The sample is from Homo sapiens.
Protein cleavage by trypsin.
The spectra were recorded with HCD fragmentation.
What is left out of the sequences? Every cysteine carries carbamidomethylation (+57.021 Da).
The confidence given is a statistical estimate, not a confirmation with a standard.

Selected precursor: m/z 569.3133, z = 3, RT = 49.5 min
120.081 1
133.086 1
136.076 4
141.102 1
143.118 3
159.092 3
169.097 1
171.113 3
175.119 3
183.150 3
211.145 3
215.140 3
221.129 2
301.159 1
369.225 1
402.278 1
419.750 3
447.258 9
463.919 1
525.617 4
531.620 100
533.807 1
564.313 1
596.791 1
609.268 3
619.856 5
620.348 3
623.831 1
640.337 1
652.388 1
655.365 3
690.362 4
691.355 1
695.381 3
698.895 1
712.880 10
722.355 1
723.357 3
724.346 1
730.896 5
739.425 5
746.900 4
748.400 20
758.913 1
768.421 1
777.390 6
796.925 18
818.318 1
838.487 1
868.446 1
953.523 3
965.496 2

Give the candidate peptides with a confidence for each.
IPADATALDVSHNLLR
Estimated probability: 99%
Close rivals: n/a

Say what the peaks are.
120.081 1 unknown
133.086 1 unknown
136.076 4 unknown
141.102 1 unknown
143.118 3 unknown
159.092 3 unknown
169.097 1 unknown
171.113 3 unknown
175.119 3 y1
183.150 3 a2
211.145 3 b2
215.140 3 unknown
221.129 2 unknown
301.159 1 unknown
369.225 1 unknown
402.278 1 unknown
419.750 3 y7²⁺
447.258 9 unknown
463.919 1 unknown
525.617 4 unknown
531.620 100 y15³⁺
533.807 1 y9²⁺
564.313 1 unknown
596.791 1 unknown
609.268 3 unknown
619.856 5 y11²⁺
620.348 3 unknown
623.831 1 unknown
640.337 1 b7
652.388 1 y5
655.365 3 y12²⁺
690.362 4 unknown
691.355 1 unknown
695.381 3 unknown
698.895 1 unknown
712.880 10 y13²⁺
722.355 1 unknown
723.357 3 unknown
724.346 1 unknown
730.896 5 unknown
739.425 5 y6
746.900 4 unknown
748.400 20 y14²⁺
758.913 1 unknown
768.421 1 unknown
777.390 6 unknown
796.925 18 y15²⁺
818.318 1 unknown
838.487 1 y7
868.446 1 b9
953.523 3 y8
965.496 2 unknown